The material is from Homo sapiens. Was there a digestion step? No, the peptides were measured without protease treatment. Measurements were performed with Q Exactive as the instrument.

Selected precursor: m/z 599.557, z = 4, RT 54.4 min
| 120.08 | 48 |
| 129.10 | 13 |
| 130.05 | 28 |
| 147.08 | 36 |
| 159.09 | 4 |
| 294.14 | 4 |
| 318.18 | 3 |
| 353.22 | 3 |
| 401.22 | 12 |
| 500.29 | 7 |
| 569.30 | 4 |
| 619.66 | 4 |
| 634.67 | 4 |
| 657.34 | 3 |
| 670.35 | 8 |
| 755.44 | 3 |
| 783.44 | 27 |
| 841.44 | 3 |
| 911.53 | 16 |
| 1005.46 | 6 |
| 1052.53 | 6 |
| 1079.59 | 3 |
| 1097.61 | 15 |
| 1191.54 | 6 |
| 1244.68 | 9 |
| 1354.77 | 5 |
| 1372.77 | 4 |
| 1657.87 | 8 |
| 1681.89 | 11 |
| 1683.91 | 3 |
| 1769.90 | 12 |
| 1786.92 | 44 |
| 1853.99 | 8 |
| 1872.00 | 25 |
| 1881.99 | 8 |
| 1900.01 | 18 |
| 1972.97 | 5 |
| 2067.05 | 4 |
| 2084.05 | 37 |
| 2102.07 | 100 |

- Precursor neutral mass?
  Taking the proton mass 1.00728 off the m/z and then multiplying by 4 gives 2394.199 Da.

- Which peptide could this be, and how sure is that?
  SPRDITLKWFKNGNELSDFQ (prob. 99%)

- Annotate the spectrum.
  b(18) at 2102.07; b(15) at 1786.92; b(18)-H2O at 2084.05; y(1) at 147.08; y(1)-NH3 at 130.05; b(7) at 783.44; a(16) at 1872.00; b(16) at 1900.01; b(8) at 911.53; b(9) at 1097.61; b(15)-NH3 at 1769.90; b(10) at 1244.68; b(6) at 670.35; b(14) at 1657.87; b(16)-H2O at 1881.99; b(11)-H2O at 1354.77; immonium W at 159.09; y(2) at 294.14; b(11) at 1372.77; b(5) at 569.30; b(9)-H2O at 1079.59; a(7) at 755.44

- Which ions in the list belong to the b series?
  b5, b6, b7, b8, b9, b10, b11, b14, b15, b16 and b18.

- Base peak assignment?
  The m/z 2102.07 peak is b(18), meaning the first 18 residues (SPRDITLKWFKNGNELSD), charge 1+.